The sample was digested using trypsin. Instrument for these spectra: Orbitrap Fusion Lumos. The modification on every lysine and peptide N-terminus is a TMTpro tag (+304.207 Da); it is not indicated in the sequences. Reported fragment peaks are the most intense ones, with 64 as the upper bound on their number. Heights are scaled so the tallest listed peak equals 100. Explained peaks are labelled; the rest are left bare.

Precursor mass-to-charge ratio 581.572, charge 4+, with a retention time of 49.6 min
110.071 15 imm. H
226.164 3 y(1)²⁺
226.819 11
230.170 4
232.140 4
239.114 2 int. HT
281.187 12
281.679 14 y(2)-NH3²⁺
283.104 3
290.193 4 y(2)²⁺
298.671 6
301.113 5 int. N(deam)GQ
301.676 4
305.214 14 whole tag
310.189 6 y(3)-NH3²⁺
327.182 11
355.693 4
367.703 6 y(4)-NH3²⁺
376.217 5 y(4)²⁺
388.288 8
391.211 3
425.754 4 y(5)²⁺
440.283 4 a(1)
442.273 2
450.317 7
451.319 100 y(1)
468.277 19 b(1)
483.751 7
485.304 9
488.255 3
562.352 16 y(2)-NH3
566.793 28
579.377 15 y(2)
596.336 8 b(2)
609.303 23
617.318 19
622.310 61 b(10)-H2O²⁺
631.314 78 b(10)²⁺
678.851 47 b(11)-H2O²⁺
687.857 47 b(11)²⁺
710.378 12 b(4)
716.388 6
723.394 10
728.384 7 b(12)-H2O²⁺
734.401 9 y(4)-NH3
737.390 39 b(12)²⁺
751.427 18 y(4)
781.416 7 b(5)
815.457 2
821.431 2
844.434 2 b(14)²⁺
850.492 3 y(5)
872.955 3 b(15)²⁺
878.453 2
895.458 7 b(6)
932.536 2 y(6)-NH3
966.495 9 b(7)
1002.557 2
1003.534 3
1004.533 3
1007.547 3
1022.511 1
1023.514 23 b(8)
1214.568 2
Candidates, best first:
  YQGGANAGHTLVVN(deam)GQK 90%
Modifications: deamidation on N14
Formula: C89[13C]14H165N25[15N]4O31
Backbone bonds with an ion: 14 of 16
From protein: Adenylosuccinate synthetase (purA, Q6MN06)
Precursor neutral mass: 2322.259 Da
Stretches of unproven order: H9-T10